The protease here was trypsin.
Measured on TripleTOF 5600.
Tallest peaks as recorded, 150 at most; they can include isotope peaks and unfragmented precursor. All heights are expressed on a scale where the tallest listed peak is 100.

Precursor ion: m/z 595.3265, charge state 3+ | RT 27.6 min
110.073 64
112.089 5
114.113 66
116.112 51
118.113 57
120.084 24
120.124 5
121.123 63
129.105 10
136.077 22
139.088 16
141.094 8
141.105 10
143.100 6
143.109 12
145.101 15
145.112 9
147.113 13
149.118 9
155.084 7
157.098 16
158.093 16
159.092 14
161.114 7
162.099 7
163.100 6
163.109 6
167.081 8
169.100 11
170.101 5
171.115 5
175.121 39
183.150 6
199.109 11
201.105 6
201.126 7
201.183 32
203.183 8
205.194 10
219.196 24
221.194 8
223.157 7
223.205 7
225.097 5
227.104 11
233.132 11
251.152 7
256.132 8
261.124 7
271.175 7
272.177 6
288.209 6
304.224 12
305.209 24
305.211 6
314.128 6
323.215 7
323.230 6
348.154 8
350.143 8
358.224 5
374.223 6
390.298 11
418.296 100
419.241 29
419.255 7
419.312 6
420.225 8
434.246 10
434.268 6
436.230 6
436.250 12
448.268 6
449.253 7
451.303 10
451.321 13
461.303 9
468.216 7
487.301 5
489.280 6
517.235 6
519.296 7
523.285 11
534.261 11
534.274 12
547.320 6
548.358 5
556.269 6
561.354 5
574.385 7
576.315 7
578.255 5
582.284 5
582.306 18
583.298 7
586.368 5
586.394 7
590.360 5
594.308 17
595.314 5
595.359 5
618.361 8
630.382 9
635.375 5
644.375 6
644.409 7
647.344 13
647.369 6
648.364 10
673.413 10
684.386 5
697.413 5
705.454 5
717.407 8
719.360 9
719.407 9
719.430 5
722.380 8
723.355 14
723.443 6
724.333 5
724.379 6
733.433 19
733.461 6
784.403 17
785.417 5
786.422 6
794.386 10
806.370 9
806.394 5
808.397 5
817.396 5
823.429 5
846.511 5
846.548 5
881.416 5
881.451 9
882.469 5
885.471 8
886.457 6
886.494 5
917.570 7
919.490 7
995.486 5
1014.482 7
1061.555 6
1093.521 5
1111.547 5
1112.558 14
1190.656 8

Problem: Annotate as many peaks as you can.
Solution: 175.121 = y1 +R; 419.241 = y3 +ML; 534.274 = y4 +D; 647.344 = y5 +L; 784.403 = y6 +H; 885.471 = y7 +T; 1014.482 = y8 +E; 1111.547 = y9 +P; 418.296 = b1 +[+304.2054]-L; 586.394 = b3 +PA; 673.413 = b4 +S; 158.093 = y1-NH3; 271.175 = y2-NH3; 517.235 = y4-NH3; 390.298 = a1; 110.073 = H immonium; 305.211 = intact tag; 114.113 = reporter ion; 116.112 = reporter ion; 118.113 = reporter ion

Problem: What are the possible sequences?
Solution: [+304.2054]-LPASPETHLDMLR
Reliability: confident, 99%